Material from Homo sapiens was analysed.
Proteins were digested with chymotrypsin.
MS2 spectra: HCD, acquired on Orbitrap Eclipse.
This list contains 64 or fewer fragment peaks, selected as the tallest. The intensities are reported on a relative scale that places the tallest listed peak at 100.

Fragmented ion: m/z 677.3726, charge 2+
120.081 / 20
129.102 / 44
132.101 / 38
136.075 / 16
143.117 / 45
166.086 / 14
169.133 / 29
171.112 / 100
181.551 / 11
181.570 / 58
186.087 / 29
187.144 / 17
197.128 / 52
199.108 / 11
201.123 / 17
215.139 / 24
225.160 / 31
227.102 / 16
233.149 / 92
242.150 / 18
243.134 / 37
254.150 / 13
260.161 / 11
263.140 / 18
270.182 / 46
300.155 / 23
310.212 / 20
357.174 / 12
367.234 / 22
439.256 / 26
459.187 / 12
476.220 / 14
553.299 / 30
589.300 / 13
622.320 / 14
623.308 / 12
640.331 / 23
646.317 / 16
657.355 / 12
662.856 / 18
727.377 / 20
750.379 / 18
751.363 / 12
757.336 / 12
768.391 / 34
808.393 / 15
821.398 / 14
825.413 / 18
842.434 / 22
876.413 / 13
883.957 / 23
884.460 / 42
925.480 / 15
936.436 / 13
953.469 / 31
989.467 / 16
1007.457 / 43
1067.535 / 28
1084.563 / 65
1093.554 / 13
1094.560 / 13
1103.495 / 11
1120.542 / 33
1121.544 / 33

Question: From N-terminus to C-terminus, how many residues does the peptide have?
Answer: 13 residues.

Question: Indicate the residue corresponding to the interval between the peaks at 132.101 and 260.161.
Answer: A gap of 128.060 fits glutamine (Q), residue mass 128.059.

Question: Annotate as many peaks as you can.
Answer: 132.101 (y1 +L) | 260.161 (y2 +Q) | 646.317 (y6) | 1084.563 (y10) | 171.112 (b2 +GL) | 270.182 (b3 +V) | 367.234 (b4 +P) | 242.150 (y2-H2O) | 243.134 (y2-NH3) | 300.155 (y3-NH3) | 757.336 (y7-H2O) | 1067.535 (y10-NH3) | 143.117 (a2) | 310.212 (internal-LVP) | 357.174 (internal-LEN) | 439.256 (internal-PVLE) | 459.187 (internal-ENSQ) | 553.299 (internal-PVLEN) | 640.331 (internal-PVLENS)

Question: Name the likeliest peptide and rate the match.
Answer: GLVPVLENSQGQL, 99%

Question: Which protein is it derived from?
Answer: Glutathione S-transferase omega-1 (GSTO1, P78417), residues 70 to 82.

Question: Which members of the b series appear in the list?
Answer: b2, b3 and b4.

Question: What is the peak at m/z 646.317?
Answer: m/z 646.317 is due to y6, that is, the last 6 residues (NSQGQL), charge 1+.

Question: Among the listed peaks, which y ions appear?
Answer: y1, y2, y6 and y10.